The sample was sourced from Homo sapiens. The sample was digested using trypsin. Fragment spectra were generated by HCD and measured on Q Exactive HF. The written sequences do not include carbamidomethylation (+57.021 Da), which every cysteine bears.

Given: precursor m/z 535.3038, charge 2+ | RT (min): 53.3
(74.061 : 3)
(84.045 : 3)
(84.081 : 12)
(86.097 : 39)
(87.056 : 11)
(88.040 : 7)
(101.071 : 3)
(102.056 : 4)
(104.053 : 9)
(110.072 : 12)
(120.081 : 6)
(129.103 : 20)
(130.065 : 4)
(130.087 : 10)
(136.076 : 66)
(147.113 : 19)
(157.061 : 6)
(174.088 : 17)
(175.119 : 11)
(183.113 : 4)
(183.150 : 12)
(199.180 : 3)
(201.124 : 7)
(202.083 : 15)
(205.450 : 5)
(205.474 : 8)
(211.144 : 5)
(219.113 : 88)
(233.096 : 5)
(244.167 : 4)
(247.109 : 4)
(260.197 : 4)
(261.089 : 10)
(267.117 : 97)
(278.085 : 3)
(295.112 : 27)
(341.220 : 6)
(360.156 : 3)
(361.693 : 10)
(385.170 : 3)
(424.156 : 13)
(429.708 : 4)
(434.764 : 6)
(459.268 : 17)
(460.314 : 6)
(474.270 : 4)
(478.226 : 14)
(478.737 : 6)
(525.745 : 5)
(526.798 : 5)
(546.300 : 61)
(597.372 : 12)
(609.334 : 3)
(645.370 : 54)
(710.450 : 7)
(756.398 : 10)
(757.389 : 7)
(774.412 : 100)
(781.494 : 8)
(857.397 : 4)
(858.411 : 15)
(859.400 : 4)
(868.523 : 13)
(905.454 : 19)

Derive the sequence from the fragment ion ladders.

The neutral mass is 1068.593 Da for the 2+ precursor at m/z 535.3038.

From a start of water plus a proton (19.018), the y ions read from the C-terminal end:
y1 147.113: +128.095 = K
y2 260.197: +113.084 = L/I
y4 460.314: +200.117 = a gap, perhaps L/I + S, or T + V
y5 597.372: +137.058 = H
y6 710.450: +113.078 = L/I
y7 781.494: +71.044 = A
y8 868.523: +87.029 = S
Step from the last y ion to MH+: 201.08 = a gap, perhaps N + S

From the N-terminus, the b series, with one proton (1.007) as its origin:
b2 202.083: +201.076 = a gap, perhaps N + S
b4 360.156: +158.073 = a gap, perhaps A + S, or G + T

These steps get as far as (201.076 Da)SALH(200.117 Da)LK, leaving the gaps open. L = Leu or Ile.

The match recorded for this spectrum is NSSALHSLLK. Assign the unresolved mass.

201.076 Da is NS, whose residues add up to 201.075.
200.117 Da is SL, whose residues add up to 200.116.
Peptide mass: 1068.593 Da (calculated).

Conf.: 99%
Annotated peaks: K-NH3 immonium 84.081; L/I immonium 86.097; a_1 87.056; H immonium 110.072; y_1-H2O 129.103; y_1-NH3 130.087; y_1 147.113; a_2 174.088; b_2 202.083; y_2 260.197; b_4 360.156; y_8^2 434.764; y_4 460.314; y_5 597.372; y_6 710.450; y_7 781.494; y_8 868.523